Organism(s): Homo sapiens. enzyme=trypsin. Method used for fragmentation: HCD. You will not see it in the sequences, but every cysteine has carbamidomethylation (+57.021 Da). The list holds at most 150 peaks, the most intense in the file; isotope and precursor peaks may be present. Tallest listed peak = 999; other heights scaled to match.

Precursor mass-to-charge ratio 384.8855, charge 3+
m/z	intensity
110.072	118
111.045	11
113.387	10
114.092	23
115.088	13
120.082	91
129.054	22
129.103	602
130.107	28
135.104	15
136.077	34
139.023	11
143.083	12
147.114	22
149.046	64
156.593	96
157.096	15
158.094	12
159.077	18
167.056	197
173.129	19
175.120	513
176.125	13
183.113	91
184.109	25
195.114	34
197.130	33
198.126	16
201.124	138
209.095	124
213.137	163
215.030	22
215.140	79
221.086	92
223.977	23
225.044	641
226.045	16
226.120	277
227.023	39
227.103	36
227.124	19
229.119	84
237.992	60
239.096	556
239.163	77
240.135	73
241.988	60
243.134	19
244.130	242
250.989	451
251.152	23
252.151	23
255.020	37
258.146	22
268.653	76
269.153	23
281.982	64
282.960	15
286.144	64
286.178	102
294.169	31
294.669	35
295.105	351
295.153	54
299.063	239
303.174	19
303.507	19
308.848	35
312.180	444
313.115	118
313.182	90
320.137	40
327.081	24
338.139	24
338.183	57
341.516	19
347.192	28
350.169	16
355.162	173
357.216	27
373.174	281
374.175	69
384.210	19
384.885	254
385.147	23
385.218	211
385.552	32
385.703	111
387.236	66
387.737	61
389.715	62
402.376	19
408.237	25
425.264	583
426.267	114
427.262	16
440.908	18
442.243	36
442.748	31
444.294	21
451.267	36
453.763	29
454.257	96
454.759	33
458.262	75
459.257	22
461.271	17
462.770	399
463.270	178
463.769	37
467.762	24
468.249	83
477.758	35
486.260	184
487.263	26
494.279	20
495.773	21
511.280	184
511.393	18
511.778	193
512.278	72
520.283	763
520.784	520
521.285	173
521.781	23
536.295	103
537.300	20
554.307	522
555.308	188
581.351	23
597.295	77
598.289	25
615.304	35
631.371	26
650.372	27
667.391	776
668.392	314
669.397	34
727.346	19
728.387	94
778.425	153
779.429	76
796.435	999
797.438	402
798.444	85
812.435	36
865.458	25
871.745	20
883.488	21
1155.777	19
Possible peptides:
1) IDKEIELHR, probability 99%
Monoisotopic mass: 1151.6299 Da
Precursor mass error: +4.2 ppm
Cleavages seen: 8 of 8
From protein: Serine/threonine-protein kinase PLK2 (PLK2, Q9NYY3)
Location: 127-135
Order taken from the database: none
What each peak is: 796.435 y6 | 667.391 y5 | 520.283 y8 2+ | 425.264 y3 | 554.307 y4 | 520.784 y8 2+ 13C | 175.120 y1 | 312.180 y2 | 797.438 y6 13C | 462.770 y7 2+ | 668.392 y5 13C | 373.174 internal-DKE | 384.885 parent 3+ | 244.130 internal-DK | 385.218 parent 3+ 13C | 511.778 y8-H2O 2+ 13C | 555.308 y4 13C | 486.260 b4 | 511.280 y8-H2O 2+ | 463.270 y7 2+ 13C | 355.162 internal-DKE-H2O | 521.285 y8 2+ 13C2 | 213.137 y3 2+ | 778.425 y6-H2O | 201.124 a2 | 110.072 H immonium | 426.267 y3 13C | 536.295 y4-H2O | 156.593 y2 2+ | 454.257 y7-NH3 2+ | 728.387 b6 | 313.182 y2 13C | 798.444 y6 13C2 | 229.119 b2 | 468.249 b4-H2O | 215.140 internal-EI-CO | 779.429 y6-H2O 13C | 268.653 y4-H2O 2+ | 458.262 a4 | 240.135 internal-KE-H2O | 512.278 y8-H2O 2+ 13C2 | 374.175 internal-DKE 13C | 389.715 y6-H2O 2+ | 295.153 y2-NH3 | 463.769 y7 2+ 13C2 | 308.848 y7 3+ | 669.397 y5 13C2 | 454.759 y7-NH3 2+ 13C | 385.552 parent 3+ 13C2 | 294.169 y2-H2O | 453.763 y7-H2O 2+ | 347.192 y8 3+ | 357.216 b3 | 487.263 b4 13C | 408.237 y3-NH3 | 269.153 y4-H2O 2+ 13C | 251.152 internal-LH | 258.146 internal-KE | 537.300 y4-H2O 13C | 243.134 internal-EI | 157.096 y2 2+ 13C | 176.125 y1 13C | 158.094 y1-NH3